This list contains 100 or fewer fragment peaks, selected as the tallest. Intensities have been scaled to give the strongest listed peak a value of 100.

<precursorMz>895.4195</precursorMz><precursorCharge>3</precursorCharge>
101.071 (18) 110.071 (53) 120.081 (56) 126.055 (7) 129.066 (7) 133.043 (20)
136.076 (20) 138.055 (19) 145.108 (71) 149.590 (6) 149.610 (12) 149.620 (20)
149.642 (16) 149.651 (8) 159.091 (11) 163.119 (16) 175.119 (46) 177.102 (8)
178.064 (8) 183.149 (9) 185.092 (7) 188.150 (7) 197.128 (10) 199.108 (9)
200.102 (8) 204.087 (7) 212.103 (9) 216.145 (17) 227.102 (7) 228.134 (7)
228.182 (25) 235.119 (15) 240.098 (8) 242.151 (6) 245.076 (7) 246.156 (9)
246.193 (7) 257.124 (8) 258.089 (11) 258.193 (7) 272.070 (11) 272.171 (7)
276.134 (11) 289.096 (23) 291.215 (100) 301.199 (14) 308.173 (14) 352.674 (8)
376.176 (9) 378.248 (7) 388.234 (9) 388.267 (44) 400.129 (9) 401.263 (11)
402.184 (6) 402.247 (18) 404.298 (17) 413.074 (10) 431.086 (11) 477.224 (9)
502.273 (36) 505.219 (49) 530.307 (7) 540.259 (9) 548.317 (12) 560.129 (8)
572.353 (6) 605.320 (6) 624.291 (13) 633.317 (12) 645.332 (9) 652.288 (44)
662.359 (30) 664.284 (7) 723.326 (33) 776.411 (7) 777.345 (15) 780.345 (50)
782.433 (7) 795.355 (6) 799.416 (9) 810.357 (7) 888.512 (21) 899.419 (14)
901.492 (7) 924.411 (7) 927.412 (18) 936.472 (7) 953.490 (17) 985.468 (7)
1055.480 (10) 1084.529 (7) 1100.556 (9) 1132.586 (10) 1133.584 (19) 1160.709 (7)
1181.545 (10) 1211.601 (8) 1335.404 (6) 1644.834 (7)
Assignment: [iTRAQ4plex]-AC[Carbamidomethyl]EFAGFQC[Carbamidomethyl]QIQFGPHNEQK[iTRAQ4plex]
Confidence: high, 99%
PTMs: an iTRAQ 4-plex tag on the N-terminus, carbamidomethylation on C2, carbamidomethylation on C9 and an iTRAQ 4-plex tag on K20
Elemental formula: C112[13C]6H174N32[15N]2O34S2
Calculated monoisotopic mass: 2683.2515 Da
Cleavages seen: 14 of 19
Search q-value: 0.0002
Protein: Talin-1 (Tln1, P26039)
Taxon: Mus musculus
Precursor neutral mass: 2683.237 Da
Ion assignments: [(101.071, "imm Q"), (110.071, "imm H"), (120.081, "imm F"), (133.043, "imm C(cam)"), (145.108, "whole tag"), (188.150, "a1"), (216.145, "b1"), (276.134, "internal-FAG"), (291.215, "y1"), (376.176, "b2"), (401.263, "y2-H2O"), (402.247, "y2-NH3"), (477.224, "a3"), (505.219, "b3"), (530.307, "y3-H2O"), (548.317, "y3"), (624.291, "a4"), (645.332, "y4-NH3"), (652.288, "b4"), (662.359, "y4"), (723.326, "b5"), (780.345, "b6"), (799.416, "y5"), (899.419, "a7"), (927.412, "b7"), (936.472, "y7-NH3"), (953.490, "y7"), (1055.480, "b8"), (1100.556, "y8"), (1211.601, "y9-NH3")]

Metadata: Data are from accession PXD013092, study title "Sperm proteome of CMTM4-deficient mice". Sample organism: Mus musculus. The sample: material: sperm; itraq mix: Cmtm4 knockout and wild type. Protease used: trypsin. Instrument of acquisition: Q Exactive.